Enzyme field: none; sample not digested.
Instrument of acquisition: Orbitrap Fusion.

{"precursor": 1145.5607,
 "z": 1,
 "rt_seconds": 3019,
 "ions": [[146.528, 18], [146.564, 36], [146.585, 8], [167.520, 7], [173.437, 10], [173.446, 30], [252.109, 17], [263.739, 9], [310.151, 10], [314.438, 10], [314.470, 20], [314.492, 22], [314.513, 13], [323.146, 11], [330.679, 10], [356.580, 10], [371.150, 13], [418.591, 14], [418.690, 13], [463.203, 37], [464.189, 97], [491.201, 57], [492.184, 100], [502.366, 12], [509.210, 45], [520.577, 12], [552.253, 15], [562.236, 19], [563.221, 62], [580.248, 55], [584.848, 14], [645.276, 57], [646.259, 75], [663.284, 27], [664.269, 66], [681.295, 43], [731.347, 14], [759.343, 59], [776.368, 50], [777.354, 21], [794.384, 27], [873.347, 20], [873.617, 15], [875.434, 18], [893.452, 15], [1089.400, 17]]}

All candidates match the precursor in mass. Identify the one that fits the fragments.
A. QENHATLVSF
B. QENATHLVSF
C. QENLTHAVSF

A
Match counts for b and y ions: 5 for A, 3 for B and 2 for C.

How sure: 99%
Fragment annotation:
mz,ion
509.210,b4
580.248,b5
681.295,b6
794.384,b7
893.452,b8
562.236,b5-H2O
563.221,b5-NH3
663.284,b6-H2O
664.269,b6-NH3
776.368,b7-H2O
777.354,b7-NH3
875.434,b8-H2O
552.253,a5
310.151,internal HAT
323.146,internal NHA